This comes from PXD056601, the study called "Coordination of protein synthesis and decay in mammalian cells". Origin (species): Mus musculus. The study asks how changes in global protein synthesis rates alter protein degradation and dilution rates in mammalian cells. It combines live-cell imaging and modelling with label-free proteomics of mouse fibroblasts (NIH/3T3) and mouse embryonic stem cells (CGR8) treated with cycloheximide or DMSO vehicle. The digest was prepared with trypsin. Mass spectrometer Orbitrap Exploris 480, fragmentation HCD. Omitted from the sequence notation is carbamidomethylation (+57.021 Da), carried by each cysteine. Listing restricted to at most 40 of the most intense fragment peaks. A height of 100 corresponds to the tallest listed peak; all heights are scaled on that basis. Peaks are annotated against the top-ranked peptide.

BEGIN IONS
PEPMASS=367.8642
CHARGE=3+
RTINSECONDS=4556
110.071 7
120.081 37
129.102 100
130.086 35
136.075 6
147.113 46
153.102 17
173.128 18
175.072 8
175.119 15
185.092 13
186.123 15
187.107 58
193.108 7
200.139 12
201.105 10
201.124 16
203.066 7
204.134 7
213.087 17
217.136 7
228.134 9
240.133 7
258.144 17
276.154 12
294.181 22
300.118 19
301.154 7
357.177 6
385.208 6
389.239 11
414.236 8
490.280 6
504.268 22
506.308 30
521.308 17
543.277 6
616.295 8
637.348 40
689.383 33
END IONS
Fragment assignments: 129.102 is y1-H2O, 147.113 is y1, 130.086 is y1-NH3, 689.383 is y6, 504.268 is y4, 300.118 is b3, 258.144 is y2-H2O, 213.087 is b2, 185.092 is a2, 276.154 is y2, 389.239 is y3, 414.236 is int. IGKD, 357.177 is b7(2+)
Top hit: PDSIGKDIEK 99%
Mods: none
Elemental formula: C47H80N12O18
Calculated monoisotopic mass: 1100.5714 Da
Neutral mass: 1100.571 Da